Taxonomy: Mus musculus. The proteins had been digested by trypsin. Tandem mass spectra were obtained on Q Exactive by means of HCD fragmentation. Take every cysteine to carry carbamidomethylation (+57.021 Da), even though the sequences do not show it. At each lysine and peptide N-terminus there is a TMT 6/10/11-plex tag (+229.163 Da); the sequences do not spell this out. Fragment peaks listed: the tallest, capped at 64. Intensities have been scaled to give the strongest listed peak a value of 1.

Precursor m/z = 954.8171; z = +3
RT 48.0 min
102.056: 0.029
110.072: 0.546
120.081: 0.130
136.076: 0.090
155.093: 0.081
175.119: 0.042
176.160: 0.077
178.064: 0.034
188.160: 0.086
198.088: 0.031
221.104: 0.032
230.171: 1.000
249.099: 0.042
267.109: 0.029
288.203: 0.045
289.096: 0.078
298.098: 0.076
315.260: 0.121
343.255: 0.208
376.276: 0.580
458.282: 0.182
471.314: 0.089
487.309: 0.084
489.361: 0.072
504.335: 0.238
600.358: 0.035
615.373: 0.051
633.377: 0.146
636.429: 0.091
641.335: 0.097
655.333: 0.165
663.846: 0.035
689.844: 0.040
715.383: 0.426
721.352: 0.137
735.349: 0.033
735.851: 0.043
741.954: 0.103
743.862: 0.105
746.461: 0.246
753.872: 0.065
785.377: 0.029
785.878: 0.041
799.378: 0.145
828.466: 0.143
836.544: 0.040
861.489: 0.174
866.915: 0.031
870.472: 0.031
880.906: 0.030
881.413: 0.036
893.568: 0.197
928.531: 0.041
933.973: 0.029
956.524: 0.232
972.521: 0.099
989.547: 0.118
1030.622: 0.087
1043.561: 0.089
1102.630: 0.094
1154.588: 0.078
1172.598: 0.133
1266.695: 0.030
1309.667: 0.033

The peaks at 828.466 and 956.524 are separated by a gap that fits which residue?
The two peaks differ by 128.058; this matches glutamine (Q), residue mass 128.059.

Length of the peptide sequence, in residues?
Its length is 19 residues.

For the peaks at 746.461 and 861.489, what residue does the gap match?
It works out to 115.028, which fits aspartate (D) (residue mass 115.027).

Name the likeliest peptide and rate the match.
1. LQEDLQSEHCQYLQDLEQK - 0.99

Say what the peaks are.
230.171 = tag ion | 376.276 = y1 | 110.072 = immonium H | 715.383 = b4 | 746.461 = y4 | 504.335 = y2 | 956.524 = b6 | 343.255 = b1 | 861.489 = y5 | 655.333 = b9++ | 633.377 = y3 | 799.378 = b11++ | 828.466 = b5 | 1172.598 = b8 | 315.260 = a1 | 989.547 = y6 | 972.521 = y6-NH3 | 1102.630 = y7 | 136.076 = immonium Y | 471.314 = b2 | 1043.561 = b7 | 487.309 = y2-NH3 | 289.096 = int(CQ) | 1154.588 = b8-H2O | 298.098 = int(HC) | 615.373 = y3-H2O | 735.851 = b10++ 13C | 249.099 = int(EH-H2O) | 928.531 = a6 | 881.413 = b12++ 13C | 600.358 = b3 | 735.349 = b10++ | 1309.667 = b9 | 880.906 = b12++ | 267.109 = int(EH) | 102.056 = immonium E

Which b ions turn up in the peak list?
b1, b2, b3, b4, b5, b6, b7, b8, b9, b10, b11 and b12.

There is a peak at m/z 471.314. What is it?
The ion at m/z 471.314 is b2, corresponding to the first 2 residues (LQ), charge 1+.

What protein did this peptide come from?
Pericentrin (Pcnt, P48725), residues 292 to 310.

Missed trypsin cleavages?
No missed cleavages.